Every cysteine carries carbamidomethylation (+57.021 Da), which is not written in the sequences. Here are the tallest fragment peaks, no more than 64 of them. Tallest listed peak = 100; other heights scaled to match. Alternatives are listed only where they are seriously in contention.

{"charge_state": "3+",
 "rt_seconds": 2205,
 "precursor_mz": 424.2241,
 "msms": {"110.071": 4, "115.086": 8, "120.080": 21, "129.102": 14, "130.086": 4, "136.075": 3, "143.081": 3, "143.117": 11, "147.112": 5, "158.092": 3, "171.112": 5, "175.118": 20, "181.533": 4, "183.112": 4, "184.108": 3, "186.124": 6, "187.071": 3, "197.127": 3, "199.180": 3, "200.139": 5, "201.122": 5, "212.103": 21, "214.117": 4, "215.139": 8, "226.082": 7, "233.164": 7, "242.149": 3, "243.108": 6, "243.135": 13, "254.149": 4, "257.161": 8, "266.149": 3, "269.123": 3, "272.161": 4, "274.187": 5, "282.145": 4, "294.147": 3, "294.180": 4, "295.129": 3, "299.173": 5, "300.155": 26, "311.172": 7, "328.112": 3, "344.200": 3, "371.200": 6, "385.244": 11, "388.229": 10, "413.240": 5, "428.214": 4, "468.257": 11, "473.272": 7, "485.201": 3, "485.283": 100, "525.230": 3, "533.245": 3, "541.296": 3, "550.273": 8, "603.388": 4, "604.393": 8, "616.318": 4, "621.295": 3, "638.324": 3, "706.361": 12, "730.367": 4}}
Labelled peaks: 175.118 -> y1, 274.187 -> y2, 388.229 -> y3, 485.283 -> y4, 616.318 -> y5, 730.367 -> y6, 243.135 -> b2, 300.155 -> b3, 413.240 -> b4, 541.296 -> b5, 158.092 -> y1-17, 257.161 -> y2-17, 371.200 -> y3-17, 468.257 -> y4-17, 282.145 -> b3-18, 215.139 -> a2, 272.161 -> a3, 385.244 -> a4, 143.117 -> int(GI-28), 171.112 -> int(GI), 184.108 -> int(PN-28), 186.124 -> int(NV-28), 187.071 -> int(EG), 212.103 -> int(PN), 214.117 -> int(NV), 242.149 -> int(IQ), 243.108 -> int(QN), 299.173 -> int(GIQ), 311.172 -> int(PNV), 428.214 -> int(EGIQ)
Putative peptide: IEGIQNMPNVR
How sure: 99%
Chemical formula: C53H91N17O17S | Mass error: +0.4 ppm | Explained intensity: 64% | Backbone bonds with an ion: 9 of 10 | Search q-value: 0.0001 | From protein: Sarcosine dehydrogenase, mitochondrial (Sardh, Q99LB7) | Species: Mus musculus | Precursor neutral mass: 1269.650 Da | Order not fixed by the main ion series: I1-E2

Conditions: Sample organism: Mus musculus. Sample conditions: material: liver extracellular matrix scaffold; genotype: wild type (Mfap2+/+ littermate); treatment: carbon tetrachloride (CCl4) injection; time: 8 weeks of CCl4; extract: decellularized insoluble matrix, in-solution digest. The proteins were cleaved with trypsin. The instrument in this experiment was LTQ Orbitrap Elite; ions were fragmented by HCD.